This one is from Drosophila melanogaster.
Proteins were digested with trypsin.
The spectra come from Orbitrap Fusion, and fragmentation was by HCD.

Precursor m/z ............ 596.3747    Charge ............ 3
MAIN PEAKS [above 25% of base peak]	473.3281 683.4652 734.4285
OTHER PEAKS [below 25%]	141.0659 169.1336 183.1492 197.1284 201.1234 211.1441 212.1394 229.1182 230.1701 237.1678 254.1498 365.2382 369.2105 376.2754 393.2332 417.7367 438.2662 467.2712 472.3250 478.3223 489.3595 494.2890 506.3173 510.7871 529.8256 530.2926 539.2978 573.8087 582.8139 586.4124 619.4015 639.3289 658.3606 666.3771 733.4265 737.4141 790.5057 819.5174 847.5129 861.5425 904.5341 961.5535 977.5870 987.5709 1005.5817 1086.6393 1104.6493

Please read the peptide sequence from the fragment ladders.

Precursor m/z 596.3747 at 3+ works out to 1786.102 Da neutral mass.

In the y series, reading runs from the C-terminus and begins at water plus a proton (19.018):
y1 376.2754: +357.2576 = K(+229.16)
y2 473.3281: +97.0527 = P
y3 586.4124: +113.0843 = L/I
y4 683.4652: +97.0528 = P
Remainder from the last y ion to MH+: 1103.64 = unidentified residues

The b-ion series, read from the N-terminus, with a start of 1.007 (one proton):
b1 393.2332: +392.2259 = Y with the terminal +229.16
b2 506.3173: +113.0841 = L/I
b3 619.4015: +113.0842 = L/I
b4 734.4285: +115.0270 = D
b5 847.5129: +113.0844 = L/I
b6 904.5341: +57.0212 = G
b7 1005.5817: +101.0476 = T
b8 1104.6493: +99.0676 = V

The peptide matched here is [+229.1629]-YLIDIGTVPIPK[+229.1629]; its mass is calculated as 1786.101 Da. Caveat: nothing in these steps tells L from I.

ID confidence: 0.99
Fragment annotation:
- 376.28: y1
- 473.33: y2
- 237.17: y2(2+)
- 586.41: y3
- 683.47: y4
- 393.23: b1
- 506.32: b2
- 619.40: b3
- 734.43: b4
- 847.51: b5
- 904.53: b6
- 1005.58: b7
- 1104.65: b8
- 987.57: b7-18
- 1086.64: b8-18
- 365.24: a1
- 478.32: a2
- 819.52: a5
- 977.59: a7
- 169.13: internal VP-28
- 183.15: internal PI-28
- 197.13: internal VP
- 201.12: internal TV
- 211.14: internal PI
- 229.12: internal ID
- 230.17: whole tag